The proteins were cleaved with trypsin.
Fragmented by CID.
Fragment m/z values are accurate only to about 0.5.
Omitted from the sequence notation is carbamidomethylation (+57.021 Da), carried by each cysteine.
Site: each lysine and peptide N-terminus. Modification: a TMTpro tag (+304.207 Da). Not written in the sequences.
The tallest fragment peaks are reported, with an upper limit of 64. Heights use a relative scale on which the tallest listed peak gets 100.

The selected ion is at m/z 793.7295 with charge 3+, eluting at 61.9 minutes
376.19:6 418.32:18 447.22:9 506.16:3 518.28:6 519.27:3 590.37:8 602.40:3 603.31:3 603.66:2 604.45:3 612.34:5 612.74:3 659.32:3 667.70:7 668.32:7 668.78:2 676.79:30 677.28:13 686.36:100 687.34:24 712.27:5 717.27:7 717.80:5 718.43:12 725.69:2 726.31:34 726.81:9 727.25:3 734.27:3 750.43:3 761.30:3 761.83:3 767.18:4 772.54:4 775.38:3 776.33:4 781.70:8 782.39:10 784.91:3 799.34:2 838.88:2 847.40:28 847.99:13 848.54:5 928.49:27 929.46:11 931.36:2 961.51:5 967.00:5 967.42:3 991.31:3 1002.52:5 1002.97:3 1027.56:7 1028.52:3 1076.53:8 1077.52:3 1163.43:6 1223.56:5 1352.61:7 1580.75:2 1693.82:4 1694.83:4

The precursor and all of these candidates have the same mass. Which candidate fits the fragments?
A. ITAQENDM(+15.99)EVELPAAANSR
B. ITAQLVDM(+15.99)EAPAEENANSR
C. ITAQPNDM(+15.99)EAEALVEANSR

Which one? A, ITAQENDM(+15.99)EVELPAAANSR.

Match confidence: very high
Identified fragments: y7 at 686.36 | b10++ at 726.31 | b9++ at 676.79 | b5 or b12++ at 847.40 | y9 at 928.49 | y7 iso1 at 687.34 | b1 at 418.32 | b4 at 718.43 | y9 iso1 at 929.46 | y4 at 447.22 | b3 at 590.37 | b7 at 1076.53 | y10 at 1027.56 | b9 at 1352.61 | y5 at 518.28 | y3 at 376.19 | b6 at 961.51 | b16++ at 1002.52 | b8 at 1223.56 | b15++ at 967.00 | b12 at 1693.82 | b12 iso1 at 1694.83 | y10 iso1 at 1028.52 | b7 iso1 at 1077.52 | y8 at 799.34 | b11 at 1580.75